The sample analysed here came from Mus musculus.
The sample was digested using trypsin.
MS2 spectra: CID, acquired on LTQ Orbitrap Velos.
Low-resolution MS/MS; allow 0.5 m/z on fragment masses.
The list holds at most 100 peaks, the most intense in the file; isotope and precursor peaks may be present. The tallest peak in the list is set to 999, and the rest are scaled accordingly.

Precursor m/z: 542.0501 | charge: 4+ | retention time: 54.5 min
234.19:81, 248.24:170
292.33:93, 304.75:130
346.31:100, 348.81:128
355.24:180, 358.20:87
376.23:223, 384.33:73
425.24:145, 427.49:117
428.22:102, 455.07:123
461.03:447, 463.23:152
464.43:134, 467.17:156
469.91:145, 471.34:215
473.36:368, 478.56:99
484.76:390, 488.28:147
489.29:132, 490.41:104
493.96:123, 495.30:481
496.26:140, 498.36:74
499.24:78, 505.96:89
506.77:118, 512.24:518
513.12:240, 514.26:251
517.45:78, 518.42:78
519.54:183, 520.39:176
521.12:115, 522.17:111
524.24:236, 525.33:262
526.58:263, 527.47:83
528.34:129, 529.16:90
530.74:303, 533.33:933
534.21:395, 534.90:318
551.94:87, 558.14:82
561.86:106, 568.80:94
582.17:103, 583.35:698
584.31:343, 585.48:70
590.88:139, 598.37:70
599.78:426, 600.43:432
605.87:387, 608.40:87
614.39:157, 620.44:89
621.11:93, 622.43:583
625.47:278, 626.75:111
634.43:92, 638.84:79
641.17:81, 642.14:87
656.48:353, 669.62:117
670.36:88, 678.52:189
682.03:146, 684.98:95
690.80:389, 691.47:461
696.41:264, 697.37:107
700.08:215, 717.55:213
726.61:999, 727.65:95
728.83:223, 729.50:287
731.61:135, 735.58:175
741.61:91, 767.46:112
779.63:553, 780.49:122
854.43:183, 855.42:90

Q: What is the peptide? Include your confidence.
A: (tmt)-GAHLTTQEMLSALASHIR, confident

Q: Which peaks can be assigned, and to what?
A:
m/z 425.24: y3
m/z 512.24: y4
m/z 583.35: y5
m/z 696.41: y6
m/z 767.46: y7
m/z 384.33: y7²⁺
m/z 854.43: y8
m/z 484.76: y9²⁺
m/z 614.39: y11²⁺
m/z 779.63: y14²⁺
m/z 358.20: b2
m/z 495.30: b3
m/z 608.40: b4
m/z 599.78: b9²⁺
m/z 656.48: b10²⁺
m/z 700.08: b11²⁺
m/z 735.58: b12²⁺
m/z 496.26: b3 iso1
m/z 513.12: y4 iso1
m/z 584.31: y5 iso1
m/z 697.37: y6 iso1
m/z 855.42: y8 iso1

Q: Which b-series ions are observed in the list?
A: b2, b3, b4, b9, b10, b11 and b12.

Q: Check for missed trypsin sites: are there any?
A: The peptide contains none.